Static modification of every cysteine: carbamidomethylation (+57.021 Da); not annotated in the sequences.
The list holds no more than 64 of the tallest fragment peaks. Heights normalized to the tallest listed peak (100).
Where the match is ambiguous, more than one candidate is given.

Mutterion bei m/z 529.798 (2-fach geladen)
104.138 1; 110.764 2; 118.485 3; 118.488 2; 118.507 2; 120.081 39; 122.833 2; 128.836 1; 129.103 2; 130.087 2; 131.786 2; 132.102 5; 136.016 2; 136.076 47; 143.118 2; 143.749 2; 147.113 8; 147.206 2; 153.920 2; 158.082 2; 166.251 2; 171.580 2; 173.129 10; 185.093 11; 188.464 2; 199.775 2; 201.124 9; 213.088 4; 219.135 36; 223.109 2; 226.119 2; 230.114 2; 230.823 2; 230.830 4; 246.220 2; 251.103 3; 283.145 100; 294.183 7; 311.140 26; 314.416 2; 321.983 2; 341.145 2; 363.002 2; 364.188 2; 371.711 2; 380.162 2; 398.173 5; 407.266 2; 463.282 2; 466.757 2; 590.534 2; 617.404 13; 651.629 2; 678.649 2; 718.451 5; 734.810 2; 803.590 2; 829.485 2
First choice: DPQTPLIFK (confident)
PTMs: none | Monoisotopic mass: 1057.5808 Da | Matched intensity: 24% | Cleavages seen: 6 of 8 | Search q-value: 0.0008 | Protein match: Presequence protease, mitochondrial (Pitrm1, Q8K411)
Fragment annotation:
120.081  imm F
129.103  y1-H2O
130.087  y1-NH3
147.113  y1
185.093  a2
213.088  b2
294.183  y2
341.145  b3
407.266  y3
463.282  y8-H2O^2
617.404  y5
718.451  y6
829.485  y7-NH3

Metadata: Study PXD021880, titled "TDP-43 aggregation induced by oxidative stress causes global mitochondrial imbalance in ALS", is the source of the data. Source species: Mus musculus. The proteins underwent trypsin digestion. The instrument used was Q Exactive HF. Charge deconvolution was applied to those fragments whose charge was readable.